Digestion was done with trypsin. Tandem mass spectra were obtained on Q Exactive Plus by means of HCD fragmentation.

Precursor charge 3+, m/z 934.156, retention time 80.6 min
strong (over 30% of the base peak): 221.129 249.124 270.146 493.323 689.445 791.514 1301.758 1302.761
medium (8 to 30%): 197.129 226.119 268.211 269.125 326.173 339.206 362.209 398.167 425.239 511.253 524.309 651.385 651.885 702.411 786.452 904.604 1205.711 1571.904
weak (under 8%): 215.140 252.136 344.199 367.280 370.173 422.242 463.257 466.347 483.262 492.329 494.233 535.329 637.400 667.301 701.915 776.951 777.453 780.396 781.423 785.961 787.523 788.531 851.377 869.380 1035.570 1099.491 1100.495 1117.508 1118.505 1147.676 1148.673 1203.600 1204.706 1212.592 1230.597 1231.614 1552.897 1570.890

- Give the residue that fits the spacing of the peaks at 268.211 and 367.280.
  Taking the difference yields 99.069, in agreement with valine (V), residue mass 99.068.

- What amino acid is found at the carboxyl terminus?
  Lysine (K).

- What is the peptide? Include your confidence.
  TFITSDFM(+15.99)TGIPATPGNEIPVEVVLK(+8.01), 0.99

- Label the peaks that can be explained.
  y2 268.21 | y3 367.28 | y4 466.35 | y7 791.51 | y8 904.60 | y10 1147.68 | y11 1204.71 | y12 1301.76 | y12++ 651.39 | y13++ 701.92 | y15 1570.89 | y15++ 785.96 | b2 249.12 | b3 362.21 | b4 463.26 | b10 1117.51 | y15-H2O 1552.90 | y15-H2O++ 776.95 | b3-H2O 344.20 | b10-H2O 1099.49 | a2 221.13 | internal PAT-H2O 252.14 | internal PGN 269.13 | internal PAT 270.15 | internal PVE 326.17 | internal GIPA 339.21 | internal TPGN 370.17 | internal PGNE 398.17 | internal PVEV 425.24 | internal PGNEI 511.25 | internal PVEVV 524.31 | y12++ M+1 651.89 | y13++ M+1 702.41 | y15-H2O++ M+1 777.45 | b10-H2O M+1 1100.50 | b10 M+1 1118.51 | y10 M+1 1148.67 | y11 M+1 1205.71 | y12 M+1 1302.76 | y15 M+1 1571.90